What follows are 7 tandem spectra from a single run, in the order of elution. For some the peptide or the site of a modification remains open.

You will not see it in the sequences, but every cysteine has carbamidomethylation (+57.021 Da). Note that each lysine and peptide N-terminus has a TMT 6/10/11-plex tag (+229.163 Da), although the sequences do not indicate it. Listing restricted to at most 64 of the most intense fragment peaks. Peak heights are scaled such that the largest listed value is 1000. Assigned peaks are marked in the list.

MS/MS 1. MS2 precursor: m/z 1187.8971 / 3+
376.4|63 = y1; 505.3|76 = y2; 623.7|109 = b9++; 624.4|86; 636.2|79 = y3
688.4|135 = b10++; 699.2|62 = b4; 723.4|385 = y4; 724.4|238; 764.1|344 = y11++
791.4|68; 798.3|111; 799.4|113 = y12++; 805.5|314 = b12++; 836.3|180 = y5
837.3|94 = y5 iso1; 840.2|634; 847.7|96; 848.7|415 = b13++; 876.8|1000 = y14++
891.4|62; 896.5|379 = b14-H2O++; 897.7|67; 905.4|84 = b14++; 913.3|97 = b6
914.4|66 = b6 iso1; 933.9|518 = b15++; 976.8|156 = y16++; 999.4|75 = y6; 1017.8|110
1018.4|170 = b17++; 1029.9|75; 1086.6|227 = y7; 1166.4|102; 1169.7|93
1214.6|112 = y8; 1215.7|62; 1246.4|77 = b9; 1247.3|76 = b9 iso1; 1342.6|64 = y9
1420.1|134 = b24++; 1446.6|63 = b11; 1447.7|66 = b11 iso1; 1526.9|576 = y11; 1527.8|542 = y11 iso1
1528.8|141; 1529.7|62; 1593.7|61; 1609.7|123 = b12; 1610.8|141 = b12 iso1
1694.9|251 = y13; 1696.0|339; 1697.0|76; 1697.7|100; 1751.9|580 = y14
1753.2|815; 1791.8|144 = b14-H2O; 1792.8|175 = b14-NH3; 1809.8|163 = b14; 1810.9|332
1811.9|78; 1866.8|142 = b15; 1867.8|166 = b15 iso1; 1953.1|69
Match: NSMHVDM(ox)ADEAYSIGPAPSQQSYLSMEK at M+1
Certainty: fairly high
Elemental formula: C146[13C]8H240N36[15N]2O52S3
Calculated monoisotopic mass: 3559.6675 Da
Bonds covered: 20 of 27

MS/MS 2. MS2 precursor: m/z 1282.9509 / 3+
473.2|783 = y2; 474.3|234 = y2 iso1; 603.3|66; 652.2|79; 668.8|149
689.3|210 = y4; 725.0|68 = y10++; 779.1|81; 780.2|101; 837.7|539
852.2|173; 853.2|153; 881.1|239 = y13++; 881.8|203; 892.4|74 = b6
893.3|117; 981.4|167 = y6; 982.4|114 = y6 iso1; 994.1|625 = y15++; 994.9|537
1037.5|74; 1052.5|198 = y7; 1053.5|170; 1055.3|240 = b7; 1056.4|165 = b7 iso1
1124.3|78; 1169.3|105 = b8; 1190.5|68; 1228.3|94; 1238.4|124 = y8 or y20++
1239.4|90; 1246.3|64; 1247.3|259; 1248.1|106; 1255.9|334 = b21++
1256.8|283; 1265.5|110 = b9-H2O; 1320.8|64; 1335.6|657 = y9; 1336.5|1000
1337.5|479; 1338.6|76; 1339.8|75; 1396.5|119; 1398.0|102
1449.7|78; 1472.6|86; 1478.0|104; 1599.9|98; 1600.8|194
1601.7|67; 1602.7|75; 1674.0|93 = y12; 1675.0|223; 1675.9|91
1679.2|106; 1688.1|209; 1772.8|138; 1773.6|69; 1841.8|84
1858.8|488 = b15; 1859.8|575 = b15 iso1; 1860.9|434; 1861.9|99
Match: SEGFELYNNSTQN(deam)GSPESPQLPWAEYSEPK at M+2
Certainty: low
Lower-ranked matches: SEGFELYNN(deam)STQNGSPESPQLPWAEYSEPK at M+2 [very low]; SEGFELYN(deam)NSTQNGSPESPQLPWAEYSEPK at M+2 [very low]

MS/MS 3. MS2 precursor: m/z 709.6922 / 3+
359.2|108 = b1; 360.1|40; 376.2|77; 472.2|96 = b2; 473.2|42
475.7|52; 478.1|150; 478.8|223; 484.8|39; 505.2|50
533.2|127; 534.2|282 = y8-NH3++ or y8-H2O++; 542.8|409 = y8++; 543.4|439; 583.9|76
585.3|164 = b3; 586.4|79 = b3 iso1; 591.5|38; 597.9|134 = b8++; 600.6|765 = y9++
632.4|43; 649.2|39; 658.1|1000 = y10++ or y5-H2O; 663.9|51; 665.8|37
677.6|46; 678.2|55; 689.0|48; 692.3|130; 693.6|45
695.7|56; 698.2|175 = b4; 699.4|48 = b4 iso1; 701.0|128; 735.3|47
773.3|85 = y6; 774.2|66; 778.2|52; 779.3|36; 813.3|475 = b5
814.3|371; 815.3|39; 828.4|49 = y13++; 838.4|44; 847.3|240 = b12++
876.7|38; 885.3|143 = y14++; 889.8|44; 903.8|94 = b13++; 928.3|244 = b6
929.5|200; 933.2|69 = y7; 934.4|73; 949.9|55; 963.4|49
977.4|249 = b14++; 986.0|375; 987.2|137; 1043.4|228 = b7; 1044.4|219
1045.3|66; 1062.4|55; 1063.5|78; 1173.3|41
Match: EIILDDDECPLQIFR + a sodium ion in place of a proton (+21.982 Da) (site open)
Certainty: fairly high

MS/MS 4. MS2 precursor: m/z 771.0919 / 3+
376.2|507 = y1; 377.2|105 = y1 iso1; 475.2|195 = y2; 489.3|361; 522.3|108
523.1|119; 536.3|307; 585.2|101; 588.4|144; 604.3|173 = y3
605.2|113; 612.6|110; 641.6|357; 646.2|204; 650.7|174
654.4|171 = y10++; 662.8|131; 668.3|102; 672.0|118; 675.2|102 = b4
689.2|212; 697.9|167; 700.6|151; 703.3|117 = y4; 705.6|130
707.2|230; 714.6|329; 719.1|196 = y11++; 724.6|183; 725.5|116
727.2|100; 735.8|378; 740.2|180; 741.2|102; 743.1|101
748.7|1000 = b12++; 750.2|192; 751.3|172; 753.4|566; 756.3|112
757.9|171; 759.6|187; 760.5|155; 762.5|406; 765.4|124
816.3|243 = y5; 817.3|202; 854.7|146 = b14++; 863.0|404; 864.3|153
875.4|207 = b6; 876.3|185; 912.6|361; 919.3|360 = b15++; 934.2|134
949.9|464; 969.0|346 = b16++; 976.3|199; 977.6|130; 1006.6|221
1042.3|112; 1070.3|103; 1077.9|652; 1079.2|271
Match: MSINAEEVVVGDLVEVK and a sodium ion in place of a proton (+21.982 Da), position not fixed by the fragments
Certainty: low

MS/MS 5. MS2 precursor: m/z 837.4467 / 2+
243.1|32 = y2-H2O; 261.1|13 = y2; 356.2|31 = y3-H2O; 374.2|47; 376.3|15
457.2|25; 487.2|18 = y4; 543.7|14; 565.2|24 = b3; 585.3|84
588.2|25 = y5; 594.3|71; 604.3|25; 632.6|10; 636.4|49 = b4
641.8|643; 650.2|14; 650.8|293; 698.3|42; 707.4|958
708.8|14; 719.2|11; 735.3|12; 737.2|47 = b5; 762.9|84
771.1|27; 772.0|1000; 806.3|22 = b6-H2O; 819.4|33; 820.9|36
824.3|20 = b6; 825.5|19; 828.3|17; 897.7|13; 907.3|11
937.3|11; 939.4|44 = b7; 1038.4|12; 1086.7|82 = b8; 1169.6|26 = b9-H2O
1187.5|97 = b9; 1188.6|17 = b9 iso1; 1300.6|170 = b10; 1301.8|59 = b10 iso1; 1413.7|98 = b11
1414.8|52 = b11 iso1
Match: ATYATSDFTLLEL
Certainty: high
Elemental formula: C74[13C]4H121N14[15N]O25
Calculated monoisotopic mass: 1672.8763 Da
Bonds covered: 9 of 12

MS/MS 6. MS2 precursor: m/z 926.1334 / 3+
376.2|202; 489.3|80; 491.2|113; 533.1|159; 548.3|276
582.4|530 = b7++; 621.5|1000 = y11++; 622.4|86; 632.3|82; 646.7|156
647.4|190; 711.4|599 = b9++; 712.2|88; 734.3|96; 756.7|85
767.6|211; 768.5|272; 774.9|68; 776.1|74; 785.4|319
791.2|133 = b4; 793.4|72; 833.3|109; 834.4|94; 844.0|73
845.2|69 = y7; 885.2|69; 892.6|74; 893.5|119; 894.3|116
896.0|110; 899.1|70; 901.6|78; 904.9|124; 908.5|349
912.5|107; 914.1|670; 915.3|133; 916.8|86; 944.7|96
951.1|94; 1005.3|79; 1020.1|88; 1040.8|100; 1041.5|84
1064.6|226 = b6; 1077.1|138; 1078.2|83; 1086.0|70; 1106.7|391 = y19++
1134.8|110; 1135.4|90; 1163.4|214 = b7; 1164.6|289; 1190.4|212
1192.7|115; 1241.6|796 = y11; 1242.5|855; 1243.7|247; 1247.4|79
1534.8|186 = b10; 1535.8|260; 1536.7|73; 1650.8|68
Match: WM(ox)EVCLVEELPPTTELEEGLR at M+1
Certainty: fairly high
Elemental formula: C119[13C]4H196N27[15N]O40S2
Calculated monoisotopic mass: 2774.3710 Da
Bonds covered: 7 of 20

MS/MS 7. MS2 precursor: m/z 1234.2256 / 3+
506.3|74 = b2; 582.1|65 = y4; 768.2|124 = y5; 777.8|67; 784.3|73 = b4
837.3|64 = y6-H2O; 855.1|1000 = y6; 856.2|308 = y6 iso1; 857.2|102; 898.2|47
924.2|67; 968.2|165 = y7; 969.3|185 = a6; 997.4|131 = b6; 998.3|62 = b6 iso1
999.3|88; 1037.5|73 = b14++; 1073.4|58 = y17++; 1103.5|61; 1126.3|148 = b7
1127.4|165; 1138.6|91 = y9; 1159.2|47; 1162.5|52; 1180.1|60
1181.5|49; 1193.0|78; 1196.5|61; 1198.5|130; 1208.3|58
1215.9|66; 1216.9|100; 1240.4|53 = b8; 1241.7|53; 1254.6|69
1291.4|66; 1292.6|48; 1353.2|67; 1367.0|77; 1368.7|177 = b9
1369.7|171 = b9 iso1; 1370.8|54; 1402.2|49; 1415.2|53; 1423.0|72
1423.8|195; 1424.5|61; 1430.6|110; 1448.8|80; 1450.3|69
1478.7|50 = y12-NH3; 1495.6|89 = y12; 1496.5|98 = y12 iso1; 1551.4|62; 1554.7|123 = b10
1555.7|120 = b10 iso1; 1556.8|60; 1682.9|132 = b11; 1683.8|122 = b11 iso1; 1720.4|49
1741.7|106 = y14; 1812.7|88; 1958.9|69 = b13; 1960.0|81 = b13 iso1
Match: YIYDNVENQWQEFDMNQDGLISWDEYR at M+1
Certainty: fairly high
Elemental formula: C163[13C]4H232N39[15N]O54S
Calculated monoisotopic mass: 3698.6463 Da
Bonds covered: 16 of 26

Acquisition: The sample comes from Homo sapiens. The study maps proteins near the angiotensin II type 1 receptor (AT1R) after stimulation with six ligands of different bias (full agonist, partial agonist, G protein-biased and beta-arrestin-biased agonists) at 90 s, 10 min and 60 min, using APEX peroxidase proximity labeling in receptor-overexpressing cells. Biotinylated proteins were enriched and quantified by multiplexed TMT proteomics, with four independent experiments per time point. The digesting enzyme was trypsin. Fragmentation method: CID. Low-resolution MS/MS; allow 0.5 m/z on fragment masses.